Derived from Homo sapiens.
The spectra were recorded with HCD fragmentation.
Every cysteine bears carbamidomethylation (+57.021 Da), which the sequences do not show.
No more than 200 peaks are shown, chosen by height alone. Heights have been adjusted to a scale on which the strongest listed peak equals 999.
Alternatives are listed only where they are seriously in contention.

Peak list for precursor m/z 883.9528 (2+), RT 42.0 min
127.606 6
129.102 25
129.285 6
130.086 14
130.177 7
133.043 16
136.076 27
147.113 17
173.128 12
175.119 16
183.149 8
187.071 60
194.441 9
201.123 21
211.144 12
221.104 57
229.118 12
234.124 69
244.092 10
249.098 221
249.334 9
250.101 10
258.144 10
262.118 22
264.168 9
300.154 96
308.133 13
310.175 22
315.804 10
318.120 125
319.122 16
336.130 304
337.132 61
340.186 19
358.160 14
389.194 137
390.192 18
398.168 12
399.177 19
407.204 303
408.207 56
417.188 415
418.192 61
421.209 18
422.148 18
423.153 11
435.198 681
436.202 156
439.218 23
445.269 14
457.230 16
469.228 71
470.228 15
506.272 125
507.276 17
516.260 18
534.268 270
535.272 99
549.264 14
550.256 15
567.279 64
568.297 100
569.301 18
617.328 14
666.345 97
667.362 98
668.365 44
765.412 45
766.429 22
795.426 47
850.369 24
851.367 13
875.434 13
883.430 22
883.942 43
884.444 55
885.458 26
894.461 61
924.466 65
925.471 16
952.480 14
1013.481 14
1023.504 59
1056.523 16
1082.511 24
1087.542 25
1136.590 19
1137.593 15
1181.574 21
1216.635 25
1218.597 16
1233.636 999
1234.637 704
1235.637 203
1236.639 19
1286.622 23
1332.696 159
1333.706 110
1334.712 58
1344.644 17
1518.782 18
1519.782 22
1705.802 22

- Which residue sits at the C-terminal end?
  Lysine, K.

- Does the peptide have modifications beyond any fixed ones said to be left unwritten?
  Yes. Present: cyclisation to pyroglutamate on the N-terminus.

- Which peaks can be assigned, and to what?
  [(147.113, "y1"), (310.175, "y2"), (439.218, "y3"), (567.279, "y4"), (666.345, "y5"), (765.412, "y6"), (894.461, "y7"), (1023.504, "y8"), (1136.590, "y9"), (1233.636, "y10"), (617.328, "y10 2+"), (1332.696, "y11"), (249.098, "b2"), (336.130, "b3"), (435.198, "b4"), (534.268, "b5"), (129.102, "y1-H2O"), (130.086, "y1-NH3"), (421.209, "y3-H2O"), (549.264, "y4-H2O"), (550.256, "y4-NH3"), (318.120, "b3-H2O"), (417.188, "b4-H2O"), (516.260, "b5-H2O"), (221.104, "a2"), (308.133, "a3"), (407.204, "a4"), (506.272, "a5"), (875.434, "precursor-NH3 2+"), (183.149, "internal-PL-CO"), (201.123, "internal-EV-CO"), (211.144, "internal-PL"), (229.118, "internal-EV"), (340.186, "internal-PLE"), (358.160, "internal-EEV"), (457.230, "internal-EEVV"), (469.228, "internal-PLEE"), (568.297, "internal-PLEEV"), (667.362, "internal-PLEEVV"), (136.076, "imm Y"), (250.101, "b2 M+1"), (319.122, "b3-H2O M+1"), (337.132, "b3 M+1"), (408.207, "a4 M+1"), (418.192, "b4-H2O M+1"), (436.202, "b4 M+1"), (470.228, "internal-PLEE M+1"), (507.276, "a5 M+1"), (535.272, "b5 M+1"), (569.301, "internal-PLEEV M+1"), (668.365, "internal-PLEEVV M+1"), (1137.593, "y9 M+1"), (1234.637, "y10 M+1"), (1235.637, "y10 M+2"), (1236.639, "y10 M+3"), (1333.706, "y11 M+1"), (1334.712, "y11 M+2")]

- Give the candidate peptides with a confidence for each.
  1. [Gln->pyro-Glu]-QHSVVPLEEVVQEYK (prob. 99%)

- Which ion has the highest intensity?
  The ion y10 accounts for m/z 1233.636: the last 10 residues (PLEEVVQEYK), charge 1+.

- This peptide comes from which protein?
  E3 ubiquitin-protein ligase TRIM41 (TRIM41, Q8WV44), residues 257 to 271.